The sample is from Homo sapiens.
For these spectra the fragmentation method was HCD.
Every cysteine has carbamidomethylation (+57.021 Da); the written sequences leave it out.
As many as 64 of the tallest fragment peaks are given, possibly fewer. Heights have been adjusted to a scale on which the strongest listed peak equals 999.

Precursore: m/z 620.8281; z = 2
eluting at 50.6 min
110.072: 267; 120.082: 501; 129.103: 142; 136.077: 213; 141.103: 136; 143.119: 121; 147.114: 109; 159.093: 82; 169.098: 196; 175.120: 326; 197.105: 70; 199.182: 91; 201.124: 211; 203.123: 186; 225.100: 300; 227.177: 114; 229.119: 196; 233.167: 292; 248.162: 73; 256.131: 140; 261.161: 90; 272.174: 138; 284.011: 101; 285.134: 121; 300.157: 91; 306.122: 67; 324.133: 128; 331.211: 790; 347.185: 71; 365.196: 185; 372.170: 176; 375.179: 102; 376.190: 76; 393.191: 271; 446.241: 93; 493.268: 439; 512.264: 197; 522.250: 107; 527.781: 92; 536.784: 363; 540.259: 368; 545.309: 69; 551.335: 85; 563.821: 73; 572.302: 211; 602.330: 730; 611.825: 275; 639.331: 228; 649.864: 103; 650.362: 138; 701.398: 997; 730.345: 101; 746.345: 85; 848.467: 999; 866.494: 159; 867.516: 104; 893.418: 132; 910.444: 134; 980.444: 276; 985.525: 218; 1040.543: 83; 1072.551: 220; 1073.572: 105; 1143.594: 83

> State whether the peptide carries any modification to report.
No modification to report.

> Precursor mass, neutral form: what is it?
1239.642 Da, calculated as (m/z − 1.00728) × 2.

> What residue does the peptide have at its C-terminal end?
R (arginine).

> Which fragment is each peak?
175.120: y1
331.211: y3
446.241: y4
545.309: y5
602.330: y6
701.398: y7
848.467: y8
985.525: y9
493.268: y9++
1072.551: y10
536.784: y10++
1143.594: y11
572.302: y11++
169.098: b2
256.131: b3
393.191: b4
540.259: b5
639.331: b6
910.444: b9
527.781: y10-H2O++
375.179: b4-H2O
522.250: b5-H2O
141.103: a2
365.196: a4
512.264: a5
611.825: parent-H2O++
197.105: int(SH-CO)
225.100: int(SH)
372.170: int(SHF)
110.072: H immonium
120.082: F immonium

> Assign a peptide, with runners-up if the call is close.
PASHFVGVDGVR (99%)

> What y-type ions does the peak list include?
y1, y3, y4, y5, y6, y7, y8, y9, y10 and y11.